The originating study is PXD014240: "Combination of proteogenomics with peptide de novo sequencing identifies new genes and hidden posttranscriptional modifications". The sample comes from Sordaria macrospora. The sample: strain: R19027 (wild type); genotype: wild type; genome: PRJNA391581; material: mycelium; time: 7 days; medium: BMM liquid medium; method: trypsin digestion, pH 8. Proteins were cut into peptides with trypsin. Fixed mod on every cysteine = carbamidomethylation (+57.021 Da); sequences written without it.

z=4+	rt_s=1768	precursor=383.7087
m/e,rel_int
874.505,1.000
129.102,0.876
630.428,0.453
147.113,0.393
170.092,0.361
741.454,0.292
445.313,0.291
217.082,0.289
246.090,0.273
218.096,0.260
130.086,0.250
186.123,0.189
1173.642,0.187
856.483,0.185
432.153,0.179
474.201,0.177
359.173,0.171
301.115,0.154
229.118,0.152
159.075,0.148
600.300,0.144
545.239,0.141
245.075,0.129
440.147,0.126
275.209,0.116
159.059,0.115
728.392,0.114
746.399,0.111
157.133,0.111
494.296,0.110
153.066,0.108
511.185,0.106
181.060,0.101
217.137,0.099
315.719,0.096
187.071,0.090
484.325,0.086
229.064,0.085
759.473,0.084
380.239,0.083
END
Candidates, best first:
- NMIDAIDEGKGLKK 0.99
Chemical formula: C65H114N18O22S | Share of listed intensity explained: 77% | Cleavages seen: 10 of 13 | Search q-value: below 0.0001 | Protein match: Farnesyl diphosphate synthase (SMACR_03244, A0A8S9A2J7) | Location: 319-332 | Organism: Sordaria macrospora | Precursor neutral mass: 1530.806 Da | Order not fixed by the main ion series: N1-M2, G9-K10, G11-L12
Identified fragments: {"y1": 147.113, "y2": 275.209, "y4": 445.313, "y6": 630.428, "y6++": 315.719, "y7": 759.473, "y7++": 380.239, "y8": 874.505, "y9++": 494.296, "y11": 1173.642, "b2": 246.090, "b3": 359.173, "b4": 474.201, "b5": 545.239, "y1-H2O": 129.102, "y1-NH3": 130.086, "y7-H2O": 741.454, "y8-H2O": 856.483, "b2-NH3": 229.064, "a2": 218.096, "int(DA-CO)": 159.075, "int(GK)": 186.123, "int(DA)": 187.071, "int(DE-CO)": 217.082, "int(ID)": 229.118, "int(DE)": 245.075}